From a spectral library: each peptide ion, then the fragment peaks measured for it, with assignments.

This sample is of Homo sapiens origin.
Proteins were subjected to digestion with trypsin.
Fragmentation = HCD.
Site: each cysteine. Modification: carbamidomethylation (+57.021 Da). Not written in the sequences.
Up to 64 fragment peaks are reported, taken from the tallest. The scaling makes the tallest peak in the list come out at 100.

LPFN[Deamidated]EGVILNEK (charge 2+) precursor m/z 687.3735
```
• (101.072,21)
• (102.056,20) <imm E>
• (104.054,12)
• (110.072,16)
• (120.081,100) <imm F>
• (129.103,52) <y1-H2O>
• (130.066,19)
• (130.087,27) <y1-NH3>
• (136.077,49)
• (141.103,11)
• (143.118,16)
• (147.113,47) <y1>
• (157.135,28)
• (159.077,16)
• (159.092,18)
• (167.020,15)
• (173.129,15)
• (175.120,54)
• (183.150,69) <a2>
• (185.129,19)
• (187.108,12)
• (187.145,11)
• (199.109,11)
• (199.182,34) <internal IL-CO>
• (201.124,19)
• (211.145,61) <b2>
• (215.140,15)
• (217.135,61) <internal PF-CO>
• (227.103,12)
• (227.176,27) <internal IL>
• (228.135,14) <internal LN>
• (242.151,11)
• (243.135,12)
• (244.166,20)
• (245.129,35) <internal PF>
• (258.146,22) <y2-H2O>
• (263.141,11)
• (276.156,24) <y2>
• (287.099,18)
• (358.215,15) <b3>
• (360.158,19) <internal PFN[Deamidated]>
• (373.174,17) <y3-NH3>
• (390.198,32) <y3>
• (402.248,30)
• (473.240,18) <b4>
• (489.200,16) <internal PFN[Deamidated]E>
• (503.284,24) <y4>
• (504.280,14)
• (582.300,13) <y10++>
• (616.373,22) <y5>
• (630.829,72) <y11++>
• (631.329,78) <y11++ iso1>
• (718.370,16)
• (758.378,13) <b7>
• (772.463,26) <y7>
• (871.447,11)
• (901.501,25) <y8>
• (902.492,15)
• (904.490,13)
• (1016.530,53) <y9>
• (1017.527,62) <y9 iso1>
• (1019.507,11)
• (1148.557,15)
• (1163.598,35) <y10>
```
Match confidence: confident, 99%

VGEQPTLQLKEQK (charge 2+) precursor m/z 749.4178
```
• (120.405,2)
• (122.165,3)
• (129.066,4)
• (129.102,5) <a2>
• (136.797,3)
• (147.113,6) <y1>
• (157.001,3)
• (157.097,8) <b2>
• (187.071,5) <internal GE>
• (240.098,10) <internal EQ-H2O>
• (258.108,17) <internal EQ>
• (258.145,7) <a3>
• (275.171,11) <y2>
• (286.140,17) <b3>
• (293.120,4)
• (294.952,65)
• (303.167,23)
• (306.590,4)
• (313.867,5)
• (315.130,22) <internal GEQ>
• (386.202,10) <y3-H2O>
• (404.214,8) <y3>
• (414.200,37) <b4>
• (505.945,5)
• (532.307,10) <y4>
• (578.412,5)
• (645.395,21) <y5>
• (685.362,5)
• (853.435,6) <b8>
• (1084.641,100) <y9>
• (1185.294,5)
• (1223.649,14) <b11>
```
Match confidence: confident, 99%